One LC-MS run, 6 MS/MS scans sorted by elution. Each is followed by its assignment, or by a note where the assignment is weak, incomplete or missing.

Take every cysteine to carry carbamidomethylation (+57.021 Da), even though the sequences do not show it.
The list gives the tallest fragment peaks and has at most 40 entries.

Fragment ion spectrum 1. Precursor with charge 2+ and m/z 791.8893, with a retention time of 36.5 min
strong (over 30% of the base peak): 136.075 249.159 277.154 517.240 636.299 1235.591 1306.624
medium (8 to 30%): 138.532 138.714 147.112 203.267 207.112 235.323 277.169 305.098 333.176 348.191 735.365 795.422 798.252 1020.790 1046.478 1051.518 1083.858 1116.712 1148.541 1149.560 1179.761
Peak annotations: 136.075 Y immonium | 147.112 y1 | 249.159 a2 | 277.154 b2 | 333.176 y3 | 348.191 b3 | 517.240 y4-18 | 636.299 y5 | 735.365 y6 | 1235.591 y11 | 1306.624 y12
Plausible peptides:
1) IYASGENLVTW[+15.9949]ADK [0.75]
2) another sequence or form [0.25]

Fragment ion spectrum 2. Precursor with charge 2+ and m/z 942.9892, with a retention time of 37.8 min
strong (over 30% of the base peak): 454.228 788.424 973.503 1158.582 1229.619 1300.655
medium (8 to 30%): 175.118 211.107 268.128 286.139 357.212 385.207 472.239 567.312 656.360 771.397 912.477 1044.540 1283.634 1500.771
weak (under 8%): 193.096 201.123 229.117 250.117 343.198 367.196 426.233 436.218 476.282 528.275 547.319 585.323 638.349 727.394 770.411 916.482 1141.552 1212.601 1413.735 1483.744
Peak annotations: 175.118 y1 | 201.123 a2 | 211.107 b2-18 | 229.117 b2 | 268.128 b3-18 | 286.139 b3 | 343.198 internal SIAA | 357.212 a4 | 367.196 b4-18 | 385.207 b4 | 454.228 b5-18 | 472.239 b5 | 476.282 y4 | 547.319 y5 | 567.312 b6-18 | 585.323 b6 | 638.349 b7-18 | 656.360 b7 | 727.394 b8 | 770.411 y8-18 | 771.397 y8-17 | 788.424 y8 | 912.477 b10 | 916.482 y9 | 973.503 y10 | 1044.540 y11 | 1141.552 y12-17 | 1158.582 y12 | 1212.601 y13-17 | 1229.619 y13 | 1283.634 y14-17 | 1300.655 y14 | 1413.735 y15 | 1483.744 y16-17 | 1500.771 y16
Plausible peptides:
1) [+42.0106]-VSGVSIAANAGQPGSASTIR [0.85]
2) another sequence or form [0.15]
Mass error: -3.3 ppm
Intensity explained: 96%
Source protein: SusC-like TonB-dependent receptor (Fjoh_1560, A5FJN2)
Protein positions: 146-165
Order not fixed by the main ion series: V1-S2, P13-S15, S17-I19

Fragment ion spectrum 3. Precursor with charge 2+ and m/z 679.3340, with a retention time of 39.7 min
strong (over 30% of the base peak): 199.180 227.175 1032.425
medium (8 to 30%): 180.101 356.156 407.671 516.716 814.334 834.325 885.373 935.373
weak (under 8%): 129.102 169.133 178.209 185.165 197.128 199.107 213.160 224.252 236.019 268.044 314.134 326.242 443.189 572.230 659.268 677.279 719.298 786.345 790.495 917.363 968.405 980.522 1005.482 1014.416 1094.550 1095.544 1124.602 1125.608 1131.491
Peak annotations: 169.133 internal VP-28 | 185.165 internal LV-28 | 197.128 internal VP | 199.107 internal PT | 199.180 a2 | 213.160 internal LV | 227.175 b2 | 314.134 internal PTD | 326.242 b3 | 356.156 y3 | 516.716 y9^2 | 572.230 y5 | 677.279 internal PTDFSE | 719.298 y6 | 834.325 y7 | 917.363 y8-18 | 935.373 y8 | 1014.416 y9-18 | 1032.425 y9 | 1131.491 y10
Plausible peptides:
1) ILVPTDFSEHAE [0.99]
Mass error: -2.0 ppm
Intensity explained: 73%
Source protein: UspA domain protein (Fjoh_1627, A5FJF6)
Protein positions: 4-15
Order not fixed by the main ion series: S8-E9, H10-E12

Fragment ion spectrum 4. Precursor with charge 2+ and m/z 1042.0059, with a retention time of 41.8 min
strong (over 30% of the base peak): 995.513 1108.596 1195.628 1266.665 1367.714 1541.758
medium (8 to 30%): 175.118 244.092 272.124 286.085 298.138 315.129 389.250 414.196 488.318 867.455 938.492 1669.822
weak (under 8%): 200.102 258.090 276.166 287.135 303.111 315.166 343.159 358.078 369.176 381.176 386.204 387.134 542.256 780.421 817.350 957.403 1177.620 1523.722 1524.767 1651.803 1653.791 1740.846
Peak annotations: nothing assigned
Plausible peptides: no confident match

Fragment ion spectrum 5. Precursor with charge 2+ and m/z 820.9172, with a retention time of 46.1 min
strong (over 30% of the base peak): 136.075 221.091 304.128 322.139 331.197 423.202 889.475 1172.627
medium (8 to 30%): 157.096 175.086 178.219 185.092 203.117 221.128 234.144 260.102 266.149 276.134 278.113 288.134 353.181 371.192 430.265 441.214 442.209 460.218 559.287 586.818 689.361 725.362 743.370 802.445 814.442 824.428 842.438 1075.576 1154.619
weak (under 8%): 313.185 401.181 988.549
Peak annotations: 136.075 Y immonium | 157.096 internal PS-28 | 185.092 internal PS | 221.091 b2 | 234.144 y2 | 260.102 internal GW[+15.9949] | 304.128 b3-18 | 313.185 y3-18 | 322.139 b3 | 331.197 y3 | 371.192 internal PSVS | 430.265 y4 | 460.218 internal SLGW[+15.9949] | 586.818 y11^2 | 689.361 y6 | 802.445 y7 | 889.475 y8 | 988.549 y9 | 1075.576 y10 | 1154.619 y11-18 | 1172.627 y11
Plausible peptides:
1) YGTFPSVSLGW[+15.9949]VPSK [0.75]
2) another sequence or form [0.25]

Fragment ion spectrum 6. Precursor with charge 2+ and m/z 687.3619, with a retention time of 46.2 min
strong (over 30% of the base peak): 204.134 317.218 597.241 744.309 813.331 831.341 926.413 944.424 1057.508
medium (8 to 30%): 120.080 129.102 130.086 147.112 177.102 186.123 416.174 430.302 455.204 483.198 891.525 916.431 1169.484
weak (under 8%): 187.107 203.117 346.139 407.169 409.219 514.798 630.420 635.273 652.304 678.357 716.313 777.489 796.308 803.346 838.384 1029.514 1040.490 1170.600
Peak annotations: 120.080 F immonium | 129.102 y1-18 | 130.086 y1-17 | 147.112 y1 | 186.123 y2-18 | 187.107 y2-17 | 203.117 a2 | 204.134 y2 | 317.218 y3 | 346.139 b3 | 407.169 b7-18^2 | 416.174 b7^2 | 430.302 y4 | 455.204 a4 | 483.198 b4 | 514.798 y9^2 | 597.241 b5 | 630.420 y6 | 678.357 precursor-18^2 | 716.313 a6 | 744.309 b6 | 777.489 y7 | 803.346 a7 | 813.331 b7-18 | 831.341 b7 | 891.525 y8 | 916.431 a8 | 926.413 b8-18 | 944.424 b8 | 1029.514 a9 | 1040.490 b9-17 | 1057.508 b9 | 1170.600 b10
Plausible peptides:
1) [+26.0157]-FGDHNFSILIGK [0.90]
Mass error: -3.4 ppm
Intensity explained: 93%
Source protein: SusC-like TonB-dependent receptor (Fjoh_1560, A5FJN2)
Protein positions: 527-538
Order not fixed by the main ion series: F1-D3

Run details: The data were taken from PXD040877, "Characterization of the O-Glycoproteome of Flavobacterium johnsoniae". The sample was taken from Flavobacterium johnsoniae UW101. Recorded for this sample: strain: UW101; extract: SDS-PAGE gel bands, trypsin digest. Digested with trypsin. What were the spectra measured on? Orbitrap Fusion Lumos.